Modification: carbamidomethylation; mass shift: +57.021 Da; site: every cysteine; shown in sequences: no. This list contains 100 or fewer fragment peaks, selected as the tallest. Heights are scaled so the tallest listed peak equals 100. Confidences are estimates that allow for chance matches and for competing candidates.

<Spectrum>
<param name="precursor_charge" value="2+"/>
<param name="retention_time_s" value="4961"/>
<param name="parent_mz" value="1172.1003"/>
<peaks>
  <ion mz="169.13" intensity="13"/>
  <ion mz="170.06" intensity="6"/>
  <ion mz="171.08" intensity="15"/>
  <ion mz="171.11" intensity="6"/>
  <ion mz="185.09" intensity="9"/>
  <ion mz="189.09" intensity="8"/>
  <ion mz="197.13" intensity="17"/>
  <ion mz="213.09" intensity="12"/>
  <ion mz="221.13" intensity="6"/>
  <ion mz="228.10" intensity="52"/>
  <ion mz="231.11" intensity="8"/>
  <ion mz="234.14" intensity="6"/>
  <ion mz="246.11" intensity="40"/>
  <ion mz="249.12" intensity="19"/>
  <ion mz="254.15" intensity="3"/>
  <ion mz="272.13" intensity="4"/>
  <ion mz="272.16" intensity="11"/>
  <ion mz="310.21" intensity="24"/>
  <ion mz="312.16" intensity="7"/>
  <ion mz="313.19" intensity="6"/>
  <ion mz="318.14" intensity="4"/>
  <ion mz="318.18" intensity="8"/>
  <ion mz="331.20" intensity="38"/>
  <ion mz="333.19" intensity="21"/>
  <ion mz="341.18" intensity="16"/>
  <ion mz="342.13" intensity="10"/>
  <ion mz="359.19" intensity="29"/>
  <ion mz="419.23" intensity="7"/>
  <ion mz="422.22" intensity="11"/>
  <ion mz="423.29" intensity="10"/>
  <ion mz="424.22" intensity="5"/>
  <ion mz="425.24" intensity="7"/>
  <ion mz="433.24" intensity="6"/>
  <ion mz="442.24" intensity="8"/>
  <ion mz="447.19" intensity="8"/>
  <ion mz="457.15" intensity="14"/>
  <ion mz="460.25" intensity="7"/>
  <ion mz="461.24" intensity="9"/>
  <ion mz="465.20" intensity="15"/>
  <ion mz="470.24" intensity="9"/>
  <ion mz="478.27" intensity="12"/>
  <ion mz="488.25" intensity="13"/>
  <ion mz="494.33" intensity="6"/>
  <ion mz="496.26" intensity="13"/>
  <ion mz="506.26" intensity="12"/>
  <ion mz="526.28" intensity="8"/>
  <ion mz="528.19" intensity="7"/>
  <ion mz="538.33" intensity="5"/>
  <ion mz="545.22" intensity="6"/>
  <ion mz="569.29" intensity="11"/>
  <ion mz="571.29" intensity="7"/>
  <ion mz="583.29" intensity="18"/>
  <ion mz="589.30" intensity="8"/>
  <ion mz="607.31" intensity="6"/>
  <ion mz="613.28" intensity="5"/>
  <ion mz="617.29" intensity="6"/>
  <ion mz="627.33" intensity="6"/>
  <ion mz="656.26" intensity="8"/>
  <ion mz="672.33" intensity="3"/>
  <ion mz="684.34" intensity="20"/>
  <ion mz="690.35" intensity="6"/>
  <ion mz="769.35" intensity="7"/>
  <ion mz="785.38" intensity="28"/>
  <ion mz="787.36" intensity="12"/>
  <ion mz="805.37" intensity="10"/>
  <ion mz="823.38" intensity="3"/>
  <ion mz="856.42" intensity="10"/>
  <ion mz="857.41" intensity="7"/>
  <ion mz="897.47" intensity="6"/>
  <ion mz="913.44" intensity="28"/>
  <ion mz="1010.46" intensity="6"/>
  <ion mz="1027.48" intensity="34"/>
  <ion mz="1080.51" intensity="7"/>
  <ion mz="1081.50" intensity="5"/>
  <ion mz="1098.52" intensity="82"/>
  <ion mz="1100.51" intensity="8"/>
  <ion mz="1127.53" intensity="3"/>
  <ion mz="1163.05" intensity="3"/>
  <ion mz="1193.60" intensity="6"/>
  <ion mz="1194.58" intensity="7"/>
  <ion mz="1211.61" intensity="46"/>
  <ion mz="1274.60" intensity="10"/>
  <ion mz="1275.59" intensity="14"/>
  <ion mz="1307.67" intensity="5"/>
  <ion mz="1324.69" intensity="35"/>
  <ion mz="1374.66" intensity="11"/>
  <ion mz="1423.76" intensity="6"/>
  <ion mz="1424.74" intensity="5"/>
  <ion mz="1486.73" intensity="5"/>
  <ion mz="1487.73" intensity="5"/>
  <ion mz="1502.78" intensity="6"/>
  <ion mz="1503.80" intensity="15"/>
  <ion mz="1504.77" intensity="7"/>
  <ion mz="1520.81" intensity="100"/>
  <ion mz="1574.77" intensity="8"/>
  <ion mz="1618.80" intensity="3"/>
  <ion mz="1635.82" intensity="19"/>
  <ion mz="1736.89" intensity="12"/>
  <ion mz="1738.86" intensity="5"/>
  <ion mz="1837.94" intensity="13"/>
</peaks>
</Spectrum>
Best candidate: STGLFTTDPVLVANGATTTYWK (prob. 0.98)
Mods: none | Elemental formula: C107H163N25O34 | Calculated mass: 2342.1794 Da | Precursor error: +2.8 ppm | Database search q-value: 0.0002 | Precursor neutral mass: 2342.186 Da | Order not shown by the fragments: S1-T2, T7-D8, V12-T19, W21-K22
Fragment ions:
169.13  internal PV-28
171.08  b2-18
171.11  internal GL
185.09  internal DP-28
189.09  b2
197.13  internal PV
213.09  internal DP
221.13  internal FT-28
228.10  b3-18
231.11  internal FT-18
246.11  b3
249.12  internal FT
254.15  internal TGL-18
272.16  internal TGL
310.21  internal PVL
312.16  internal DPV
318.18  internal GLF
331.20  a4
333.19  y2
341.18  b4-18
359.19  b4
419.23  internal TGLF
425.24  internal DPVL
465.20  internal FTTD
478.27  a5
488.25  b5-18
496.26  y3
506.26  b5
589.30  b6-18
607.31  b6
690.35  b7-18
805.37  b8-18
823.38  b8
1193.60  y11-18
1194.58  y11-17
1211.61  y11
1307.67  y12-17
1324.69  y12
1423.76  y13
1503.80  y14-17
1520.81  y14
1618.80  y15-17
1736.89  y16
1837.94  y17

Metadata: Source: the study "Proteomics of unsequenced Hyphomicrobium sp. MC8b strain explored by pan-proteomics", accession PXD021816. The sample was taken from Hyphomicrobium sp. MC8b. Sample conditions: strain: MC8b; material: cells; medium: mineral minimal medium; time: exponential phase; genome: PRJEB40967. The proteins had been digested by trypsin. Spectra from Q Exactive HF.